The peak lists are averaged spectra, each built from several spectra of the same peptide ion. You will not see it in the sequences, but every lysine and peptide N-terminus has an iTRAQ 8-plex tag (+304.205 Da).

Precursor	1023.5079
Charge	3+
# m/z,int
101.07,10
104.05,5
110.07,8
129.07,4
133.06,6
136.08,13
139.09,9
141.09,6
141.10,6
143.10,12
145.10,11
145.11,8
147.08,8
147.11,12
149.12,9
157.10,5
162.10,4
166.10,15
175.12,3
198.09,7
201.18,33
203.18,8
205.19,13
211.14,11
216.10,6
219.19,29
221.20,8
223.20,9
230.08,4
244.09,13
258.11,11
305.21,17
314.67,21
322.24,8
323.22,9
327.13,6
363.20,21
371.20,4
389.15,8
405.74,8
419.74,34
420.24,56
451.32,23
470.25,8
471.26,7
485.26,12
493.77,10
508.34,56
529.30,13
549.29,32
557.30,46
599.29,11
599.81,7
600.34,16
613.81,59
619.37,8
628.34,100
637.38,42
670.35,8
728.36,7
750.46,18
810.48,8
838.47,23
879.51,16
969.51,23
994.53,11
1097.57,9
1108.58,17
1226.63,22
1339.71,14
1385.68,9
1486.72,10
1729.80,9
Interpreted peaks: y1 +K = 451.32, y2 +G = 508.34, y3 +E = 637.38, y4 +I = 750.46, y5 +E = 879.51, y6 +D = 994.53, y7 +N = 1108.58, y10 +GGY = 1385.68, y11 +T = 1486.72, y13 +N(+0.98)Q = 1729.80, b1 +D = 420.24, b2 +H = 557.30, b3 +A = 628.34, b3 2+ = 314.67, b4 2+ +P = 363.20, b5 +L = 838.47, b5 2+ = 419.74, b6 +M = 969.51, b6 2+ = 485.26, b7 +Q = 1097.57, b7 2+ = 549.29, b8 +E = 1226.63, b8 2+ = 613.81, b9 +I = 1339.71, b9 2+ = 670.35, y3-H2O = 619.37, a2 = 529.30, a3 = 600.34, a5 = 810.48, internal TGG-H2O = 198.09, internal PL = 211.14, internal TGG = 216.10, internal ND = 230.08, internal N(+0.98)Q = 244.09, internal QE = 258.11, internal QEI = 371.20, internal MQE = 389.15, internal PLMQ = 470.25, internal PLMQE = 599.29, imm. Q = 101.07, imm. M = 104.05, imm. H = 110.07, imm. Y = 136.08, whole tag = 305.21
Peptide call: DHAPLMQEIN(+0.98)QTGGYNDEIEGK
Confidence: 98%
Calculated monoisotopic mass: 3067.5018 Da
Cleavages seen: 18 of 21
Source protein: ATP synthase subunit alpha (atpA, P0ABB0)
Residues whose order the peaks leave open: N10-Q11, G13-Y15

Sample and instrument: Source organism: Escherichia coli. The experiment used HCD for fragmentation.